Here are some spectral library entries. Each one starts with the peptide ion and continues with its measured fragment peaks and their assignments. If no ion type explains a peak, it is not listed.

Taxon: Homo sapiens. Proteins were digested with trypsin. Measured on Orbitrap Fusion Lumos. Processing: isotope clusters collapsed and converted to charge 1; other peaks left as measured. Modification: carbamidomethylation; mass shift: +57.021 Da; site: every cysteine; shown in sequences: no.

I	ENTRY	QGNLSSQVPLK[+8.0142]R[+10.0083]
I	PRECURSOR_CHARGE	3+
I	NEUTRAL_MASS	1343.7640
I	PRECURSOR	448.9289
|peak|m/z|intensidad|asignación|
|-----|-----|-----|-----|
|1|169.061|0.04|b2-NH3|
|2|185.128|0.07|y1|
|3|186.087|0.03|b2|
|4|216.098|0.07|internal-SQ|
|5|282.120|0.02|b3-H2O|
|6|283.104|0.20|b3-NH3|
|7|303.130|0.03|internal-SSQ|
|8|371.242|0.03|y6-NH3++|
|9|395.204|0.03|b4-H2O|
|10|434.320|0.04|y3|
|11|457.779|0.02|y8-H2O++|
|12|531.374|1.00|y4|
|13|569.270|0.02|b6-H2O|
|14|608.861|0.03|y11++|
|15|630.443|0.18|y5|
|16|697.326|0.16|b7-H2O|
|17|758.503|0.03|y6|
|18|796.394|0.03|b8-H2O|
|19|845.533|0.18|y7|
|20|932.565|0.35|y8|
|21|1045.649|0.04|y9|
P(correct): 99%

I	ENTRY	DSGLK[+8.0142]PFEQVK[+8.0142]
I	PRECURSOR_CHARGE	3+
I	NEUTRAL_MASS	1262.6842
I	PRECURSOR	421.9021
|peak|m/z|intensidad|asignación|
|-----|-----|-----|-----|
|1|120.081|0.09|F immonium|
|2|137.117|0.62|y1-H2O|
|3|155.127|0.12|y1|
|4|175.071|0.28|a2|
|5|185.056|0.03|b2-H2O|
|6|203.066|0.08|b2|
|7|254.196|0.04|y2|
|8|365.228|0.04|y3-NH3|
|9|374.171|0.04|internal-PFE|
|10|382.254|0.04|y3|
|11|493.287|0.04|y4-H2O|
|12|502.230|0.10|internal-PFEQ|
|13|511.297|0.08|y4|
|14|601.298|0.08|internal-PFEQV|
|15|658.365|0.07|y5|
|16|737.402|0.06|y6-H2O|
|17|755.418|1.00|y6|
|18|873.509|0.06|y7-H2O|
|19|891.528|0.22|y7|
|20|1061.633|0.23|y9|
|21|1148.665|0.11|y10|
P(correct): 99%

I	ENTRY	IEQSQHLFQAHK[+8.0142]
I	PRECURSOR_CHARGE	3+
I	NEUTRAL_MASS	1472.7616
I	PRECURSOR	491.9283
|peak|m/z|intensidad|asignación|
|-----|-----|-----|-----|
|1|110.071|0.34|H immonium|
|2|120.081|0.16|F immonium|
|3|137.116|0.32|y1-H2O|
|4|155.127|0.25|y1|
|5|215.139|0.32|a2|
|6|243.134|0.19|b2|
|7|363.223|0.11|y3|
|8|552.297|0.19|y9++|
|9|616.326|0.19|y10++|
|10|638.351|0.24|y5|
|11|751.434|0.17|y6|
|12|1342.673|0.59|y11-H2O|
|13|1360.687|1.00|y11|
P(correct): 99%